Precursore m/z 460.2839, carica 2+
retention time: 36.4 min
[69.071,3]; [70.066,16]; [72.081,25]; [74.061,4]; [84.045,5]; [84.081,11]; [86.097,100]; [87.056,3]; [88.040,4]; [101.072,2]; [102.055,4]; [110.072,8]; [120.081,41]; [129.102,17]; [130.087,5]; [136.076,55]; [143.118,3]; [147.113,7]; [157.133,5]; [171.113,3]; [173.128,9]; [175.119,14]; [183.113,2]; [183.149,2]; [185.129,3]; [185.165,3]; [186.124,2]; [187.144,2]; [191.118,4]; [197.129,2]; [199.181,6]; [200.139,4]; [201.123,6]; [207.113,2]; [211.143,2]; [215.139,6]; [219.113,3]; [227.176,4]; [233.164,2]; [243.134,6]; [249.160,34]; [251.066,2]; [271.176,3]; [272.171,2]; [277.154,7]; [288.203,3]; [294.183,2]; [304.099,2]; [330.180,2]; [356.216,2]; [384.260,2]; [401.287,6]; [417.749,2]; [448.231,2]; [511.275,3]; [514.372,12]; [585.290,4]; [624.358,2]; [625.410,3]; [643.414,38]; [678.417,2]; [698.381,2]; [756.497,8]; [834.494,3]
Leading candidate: YLEIILR (toss-up); YIELLLR (toss-up)
The I/L forms fit the peaks equally well.
Measured neutral mass: 918.553 Da
Peak assignments under the best match: imm(E-18) 84.045; imm(L/I) 86.097; imm(E) 102.055; imm(Y) 136.076; y1 175.119; internal-II-28 199.181; internal-LE-28 215.139; internal-II 227.176; internal-LE 243.134; a2 249.160; y2-17 271.176; b2 277.154; y2 288.203; internal-LEI 356.216; y3-17 384.260; y3 401.287; y4 514.372; y5 643.414; y6 756.497

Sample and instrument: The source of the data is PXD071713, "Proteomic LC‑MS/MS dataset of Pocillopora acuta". Sample: Pocillopora acuta. Sample details: material: whole larvae (pool of 10); time: stage 4 settler. Proteolytic enzyme: trypsin. Instrument: Q Exactive HF (fragmentation by HCD).